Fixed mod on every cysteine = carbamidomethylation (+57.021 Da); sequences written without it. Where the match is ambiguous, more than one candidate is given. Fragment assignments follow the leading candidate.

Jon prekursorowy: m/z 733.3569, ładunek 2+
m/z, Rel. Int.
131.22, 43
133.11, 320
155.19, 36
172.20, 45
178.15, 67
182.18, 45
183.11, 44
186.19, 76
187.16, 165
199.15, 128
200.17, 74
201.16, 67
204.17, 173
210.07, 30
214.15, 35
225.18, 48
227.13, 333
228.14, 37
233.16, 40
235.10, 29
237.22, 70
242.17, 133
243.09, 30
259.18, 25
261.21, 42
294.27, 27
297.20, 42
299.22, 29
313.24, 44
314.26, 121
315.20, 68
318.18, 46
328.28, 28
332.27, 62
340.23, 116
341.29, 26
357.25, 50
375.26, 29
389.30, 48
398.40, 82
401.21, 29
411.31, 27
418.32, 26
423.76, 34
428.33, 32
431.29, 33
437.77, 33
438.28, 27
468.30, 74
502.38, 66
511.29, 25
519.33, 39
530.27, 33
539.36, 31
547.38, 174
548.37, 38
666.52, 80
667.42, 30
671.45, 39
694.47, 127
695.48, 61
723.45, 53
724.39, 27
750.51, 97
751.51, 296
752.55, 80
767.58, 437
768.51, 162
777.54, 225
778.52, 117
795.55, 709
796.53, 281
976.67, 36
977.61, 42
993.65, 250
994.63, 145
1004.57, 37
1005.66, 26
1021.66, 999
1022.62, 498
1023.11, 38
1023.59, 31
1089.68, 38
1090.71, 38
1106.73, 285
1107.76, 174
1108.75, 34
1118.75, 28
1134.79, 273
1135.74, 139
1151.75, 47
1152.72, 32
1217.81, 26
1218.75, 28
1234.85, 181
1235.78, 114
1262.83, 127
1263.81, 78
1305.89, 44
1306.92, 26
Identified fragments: 133.11 = y1 +N; 204.17 = y2 +A; 332.27 = y3 +Q; 671.45 = y6 +PEL; 418.32 = b4; 547.38 = b5 +E; 694.47 = b6 +F; 795.55 = b7 +T; 398.40 = b7 2+; 1021.66 = b9 +PE; 1134.79 = b10 +L; 1262.83 = b11 +Q; 186.19 = y2-H2O; 187.16 = y2-NH3; 314.26 = y3-H2O; 428.33 = y4-NH3; 401.21 = b4-NH3; 530.27 = b5-NH3; 777.54 = b7-H2O; 1004.57 = b9-NH3; 519.33 = a5; 993.65 = a9; 1106.73 = a10; 1234.85 = a11; 548.37 = b5 isotope; 695.48 = b6 isotope; 796.53 = b7 isotope; 1005.66 = b9-NH3 isotope; 1022.62 = b9 isotope; 1135.74 = b10 isotope; 1263.81 = b11 isotope
Sequence: RFGGEFTPELQAN
Reliability: 0.99
Close rivals: none
Formula: C65H96N18O21; Theoretical neutral mass: 1464.6997 Da; Precursor mass error: -0.3 ppm; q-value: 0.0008; Observed mass: 1464.699 Da; Specificity: one end was not made by the enzyme

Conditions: Digestion protease: trypsin. Fragmentation: HCD. Fragment m/z values are accurate only to about 0.5.